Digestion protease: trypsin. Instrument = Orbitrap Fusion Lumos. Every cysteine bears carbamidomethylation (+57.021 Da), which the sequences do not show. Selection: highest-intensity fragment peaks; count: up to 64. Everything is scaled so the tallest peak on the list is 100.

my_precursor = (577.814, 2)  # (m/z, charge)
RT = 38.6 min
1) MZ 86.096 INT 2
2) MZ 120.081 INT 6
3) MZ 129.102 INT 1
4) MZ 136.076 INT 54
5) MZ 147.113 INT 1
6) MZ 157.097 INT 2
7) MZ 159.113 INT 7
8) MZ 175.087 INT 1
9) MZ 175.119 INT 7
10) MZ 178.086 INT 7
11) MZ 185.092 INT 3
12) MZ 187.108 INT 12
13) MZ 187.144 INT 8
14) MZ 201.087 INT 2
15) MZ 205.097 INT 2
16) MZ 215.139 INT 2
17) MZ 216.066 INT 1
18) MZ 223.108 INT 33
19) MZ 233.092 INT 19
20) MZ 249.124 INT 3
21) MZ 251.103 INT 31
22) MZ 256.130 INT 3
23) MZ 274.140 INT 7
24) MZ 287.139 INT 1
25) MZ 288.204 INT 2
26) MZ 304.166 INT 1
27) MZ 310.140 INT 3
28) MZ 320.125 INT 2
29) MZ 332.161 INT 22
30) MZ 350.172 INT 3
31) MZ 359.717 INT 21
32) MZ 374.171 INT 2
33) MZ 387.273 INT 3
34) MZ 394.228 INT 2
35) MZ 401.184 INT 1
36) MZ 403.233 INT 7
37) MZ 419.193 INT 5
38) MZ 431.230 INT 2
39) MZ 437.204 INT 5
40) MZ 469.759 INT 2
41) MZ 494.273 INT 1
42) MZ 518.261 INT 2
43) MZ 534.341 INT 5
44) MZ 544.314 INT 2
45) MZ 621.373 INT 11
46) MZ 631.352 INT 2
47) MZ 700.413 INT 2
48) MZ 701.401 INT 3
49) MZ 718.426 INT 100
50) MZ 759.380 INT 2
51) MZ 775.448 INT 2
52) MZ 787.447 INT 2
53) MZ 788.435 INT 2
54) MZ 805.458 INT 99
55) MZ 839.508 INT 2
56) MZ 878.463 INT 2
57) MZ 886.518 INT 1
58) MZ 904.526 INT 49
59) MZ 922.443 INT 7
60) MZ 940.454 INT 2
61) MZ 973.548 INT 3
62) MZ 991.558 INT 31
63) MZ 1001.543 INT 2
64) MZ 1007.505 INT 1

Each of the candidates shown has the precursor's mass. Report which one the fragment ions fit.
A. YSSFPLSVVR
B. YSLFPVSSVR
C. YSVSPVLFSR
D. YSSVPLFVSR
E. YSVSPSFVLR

Choice E, YSVSPSFVLR. Matched fragment ions of the b and y series: 4 for A, 4 for B, 11 for C, 8 for D and 14 for E.

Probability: 99%
Fragment ions: 86.096 [immonium L/I], 120.081 [immonium F], 136.076 [immonium Y], 157.097 [internal SP-CO], 159.113 [internal SV-CO], 175.119 [y1], 185.092 [internal SP], 187.108 [internal SV], 223.108 [a2], 233.092 [b2-H2O], 251.103 [b2], 256.130 [internal SVS-H2O], 274.140 [internal SVS], 288.204 [y2], 332.161 [b3-H2O], 350.172 [b3], 359.717 [y6++], 387.273 [y3], 394.228 [y7-H2O++], 403.233 [y7++], 419.193 [b4-H2O], 431.230 [internal PSFV], 437.204 [b4], 534.341 [y4], 544.314 [internal PSFVL], 621.373 [y5], 700.413 [y6-H2O], 701.401 [y6-NH3], 718.426 [y6], 787.447 [y7-H2O], 788.435 [y7-NH3], 805.458 [y7], 886.518 [y8-H2O], 904.526 [y8], 973.548 [y9-H2O], 991.558 [y9]